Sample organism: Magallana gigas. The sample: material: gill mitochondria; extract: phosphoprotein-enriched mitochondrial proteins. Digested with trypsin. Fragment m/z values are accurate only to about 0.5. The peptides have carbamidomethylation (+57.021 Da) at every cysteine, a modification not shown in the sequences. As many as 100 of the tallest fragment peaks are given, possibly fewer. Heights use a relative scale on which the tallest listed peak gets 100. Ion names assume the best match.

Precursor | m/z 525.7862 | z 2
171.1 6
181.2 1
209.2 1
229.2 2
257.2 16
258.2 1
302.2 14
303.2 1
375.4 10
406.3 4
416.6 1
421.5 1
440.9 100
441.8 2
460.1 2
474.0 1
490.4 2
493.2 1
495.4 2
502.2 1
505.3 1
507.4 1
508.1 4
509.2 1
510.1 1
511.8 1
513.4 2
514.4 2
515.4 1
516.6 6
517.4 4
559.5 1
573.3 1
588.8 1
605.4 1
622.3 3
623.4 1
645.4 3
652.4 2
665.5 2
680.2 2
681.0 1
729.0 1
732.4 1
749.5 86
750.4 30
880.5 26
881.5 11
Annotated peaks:
m/z 406.3: y4
m/z 749.5: y7
m/z 375.4: y7(2+)
m/z 880.5: y8
m/z 440.9: y8(2+)
m/z 171.1: b2
m/z 302.2: b3
m/z 645.4: b6
m/z 750.4: y7 isotope
m/z 881.5: y8 isotope
Peptide: AVMPFVSTAK
Est. probability: 99%
Modifications: none
Molecular formula: C48H79N11O13S
Mass error: -0.1 ppm
Share of listed intensity explained: 79%
Bond coverage: 3 of 9
Protein: Integrin beta-1 (CGI_10009280, K1QL04)
Protein's organism: Magallana gigas